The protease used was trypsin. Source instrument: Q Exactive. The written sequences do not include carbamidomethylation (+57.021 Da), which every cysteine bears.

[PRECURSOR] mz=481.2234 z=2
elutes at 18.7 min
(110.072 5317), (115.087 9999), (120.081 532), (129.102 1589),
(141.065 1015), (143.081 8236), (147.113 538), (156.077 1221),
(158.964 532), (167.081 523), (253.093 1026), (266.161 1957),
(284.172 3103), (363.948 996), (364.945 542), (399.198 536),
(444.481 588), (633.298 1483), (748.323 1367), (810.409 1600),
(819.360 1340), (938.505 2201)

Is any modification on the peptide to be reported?
No, none to report.

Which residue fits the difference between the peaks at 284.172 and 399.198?
gap=115.026; residue=aspartate (D); residue mass=115.027

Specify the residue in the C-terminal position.
K = lysine.

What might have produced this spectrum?
* AAADSFDHK, probability 99%

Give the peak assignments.
a2: 115.087
b2: 143.081
immonium H: 110.072
y2: 284.172
y2-18: 266.161
y1-18: 129.102
y5: 633.298
y6: 748.323
y7: 819.360
int(DH): 253.093
y1: 147.113
y3: 399.198
immonium F: 120.081